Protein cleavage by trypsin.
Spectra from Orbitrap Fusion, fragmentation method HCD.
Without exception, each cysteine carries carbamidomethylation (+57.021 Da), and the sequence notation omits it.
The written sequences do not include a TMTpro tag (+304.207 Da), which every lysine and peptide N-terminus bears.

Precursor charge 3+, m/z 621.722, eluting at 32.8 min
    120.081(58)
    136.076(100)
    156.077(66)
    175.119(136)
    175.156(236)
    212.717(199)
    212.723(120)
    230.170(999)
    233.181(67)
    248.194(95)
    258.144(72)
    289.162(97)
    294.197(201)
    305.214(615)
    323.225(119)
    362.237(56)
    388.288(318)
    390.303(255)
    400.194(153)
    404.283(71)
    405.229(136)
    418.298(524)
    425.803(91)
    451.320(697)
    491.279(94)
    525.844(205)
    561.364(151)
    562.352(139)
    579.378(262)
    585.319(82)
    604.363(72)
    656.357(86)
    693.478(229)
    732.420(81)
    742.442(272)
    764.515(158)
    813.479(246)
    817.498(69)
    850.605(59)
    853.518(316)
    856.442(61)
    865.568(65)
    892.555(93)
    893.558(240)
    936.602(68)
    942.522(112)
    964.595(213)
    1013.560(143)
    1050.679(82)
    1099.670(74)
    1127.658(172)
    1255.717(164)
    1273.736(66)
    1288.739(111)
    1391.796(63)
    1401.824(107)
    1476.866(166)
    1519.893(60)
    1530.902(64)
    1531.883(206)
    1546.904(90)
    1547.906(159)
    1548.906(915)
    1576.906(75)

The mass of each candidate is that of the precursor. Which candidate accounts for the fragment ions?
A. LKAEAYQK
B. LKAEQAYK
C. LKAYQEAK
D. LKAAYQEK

Which one? A, LKAEAYQK.

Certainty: 0.99
Ions assigned: {"y1": 451.320, "whole tag": 305.214, "b1": 418.298, "y3": 742.442, "y2": 579.378, "a1": 390.303, "y4": 813.479, "b4(2+)": 525.844, "b5(2+)": 561.364, "y6": 1013.560, "y2-NH3": 562.352, "y5": 942.522, "Imm-Y": 136.076, "b2(2+)": 425.803, "b4": 1050.679, "b2": 850.605}